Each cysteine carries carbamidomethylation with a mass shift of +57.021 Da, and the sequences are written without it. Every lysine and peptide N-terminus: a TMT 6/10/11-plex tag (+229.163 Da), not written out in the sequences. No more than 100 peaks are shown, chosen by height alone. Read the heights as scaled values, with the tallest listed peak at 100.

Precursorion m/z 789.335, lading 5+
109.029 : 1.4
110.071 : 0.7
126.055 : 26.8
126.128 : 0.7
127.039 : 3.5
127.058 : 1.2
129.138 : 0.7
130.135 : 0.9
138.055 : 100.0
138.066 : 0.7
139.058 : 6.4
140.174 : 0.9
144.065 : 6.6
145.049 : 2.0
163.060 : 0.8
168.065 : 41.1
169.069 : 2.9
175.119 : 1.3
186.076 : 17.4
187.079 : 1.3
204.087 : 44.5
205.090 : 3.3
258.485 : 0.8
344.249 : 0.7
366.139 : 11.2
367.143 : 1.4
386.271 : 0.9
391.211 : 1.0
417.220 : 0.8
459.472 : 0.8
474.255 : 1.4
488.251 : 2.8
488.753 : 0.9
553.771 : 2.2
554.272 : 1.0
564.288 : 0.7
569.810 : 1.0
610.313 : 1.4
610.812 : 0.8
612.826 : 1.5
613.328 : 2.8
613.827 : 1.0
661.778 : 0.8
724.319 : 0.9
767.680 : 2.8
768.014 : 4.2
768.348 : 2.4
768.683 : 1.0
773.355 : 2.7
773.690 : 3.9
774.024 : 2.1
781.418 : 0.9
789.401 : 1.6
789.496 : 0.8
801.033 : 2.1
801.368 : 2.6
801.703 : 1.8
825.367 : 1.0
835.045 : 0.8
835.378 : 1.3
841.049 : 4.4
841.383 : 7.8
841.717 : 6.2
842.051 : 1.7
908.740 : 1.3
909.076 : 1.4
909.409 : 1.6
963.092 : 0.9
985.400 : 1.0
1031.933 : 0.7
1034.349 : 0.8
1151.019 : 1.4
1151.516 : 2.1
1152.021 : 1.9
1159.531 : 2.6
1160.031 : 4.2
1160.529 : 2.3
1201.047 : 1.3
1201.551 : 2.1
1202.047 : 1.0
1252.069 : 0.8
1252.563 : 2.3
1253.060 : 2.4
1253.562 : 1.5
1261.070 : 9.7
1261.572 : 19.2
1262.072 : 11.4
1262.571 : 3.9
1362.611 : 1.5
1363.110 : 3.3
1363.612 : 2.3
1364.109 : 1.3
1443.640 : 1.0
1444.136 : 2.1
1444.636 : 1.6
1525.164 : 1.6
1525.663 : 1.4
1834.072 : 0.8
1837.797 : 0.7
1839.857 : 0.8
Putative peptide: RHEEGHMLN[+1622.5816]CTCFGQGR selected as M+2
Conf.: 0.90
Modifications: an N-glycan of composition HexNAc4Hex5 on N9
Calculated mass: 3939.6282 Da
Bond coverage: 4 of 16
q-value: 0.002
Residues whose order the peaks leave open: R1-H6, N9-G16
Ions assigned: [(138.055, "ox HexNAc fragment"), (204.087, "ox HexNAc"), (168.065, "ox HexNAc-2H2O"), (1261.572, "Y1++ isotope"), (186.076, "ox HexNAc-H2O"), (1262.072, "Y1++ 2nd isotope"), (366.139, "ox HexHexNAc"), (1261.070, "Y1++"), (841.383, "Y1+++ isotope"), (144.065, "ox HexNAc fragment"), (139.058, "ox HexNAc fragment isotope"), (841.717, "Y1+++ 2nd isotope"), (841.049, "Y1+++"), (1160.031, "Y0++ isotope"), (1262.571, "Y1++ 3rd isotope"), (773.690, "Y0+++ isotope"), (1363.110, "Y2++ isotope"), (205.090, "ox HexNAc isotope"), (169.069, "ox HexNAc-2H2O isotope"), (488.251, "b6++"), (773.355, "Y0+++"), (1159.531, "Y0++"), (1363.612, "Y2++ 2nd isotope"), (1160.529, "Y0++ 2nd isotope"), (553.771, "b7++"), (774.024, "Y0+++ 2nd isotope"), (842.051, "Y1+++ 3rd isotope"), (909.409, "Y2+++ 2nd isotope"), (1362.611, "Y2++"), (909.076, "Y2+++ isotope"), (610.313, "b8++"), (367.143, "ox HexHexNAc isotope"), (908.740, "Y2+++"), (187.079, "ox HexNAc-H2O isotope"), (1364.109, "Y2++ 3rd isotope"), (175.119, "y1"), (554.272, "b7++ isotope"), (488.753, "b6++ isotope"), (130.135, "reporter"), (610.812, "b8++ isotope"), (126.128, "reporter"), (129.138, "reporter")]

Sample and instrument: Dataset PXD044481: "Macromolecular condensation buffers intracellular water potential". Organism: Mus musculus. Lysis in urea, Lys-C/trypsin digestion, TMT10plex labelling, pooled, basic pH reverse-phase fractionation into 18 fractions, nanoLC-MS/MS on Q Exactive Plus, data-dependent acquisition. Sample details: material: primary lung fibroblasts; tmt channels: control, hypoosmotic, hyperosmotic, low temperature, high temperature (duplicates) mixed in one run. Proteolysis was carried out with trypsin. Fragmentation type: HCD.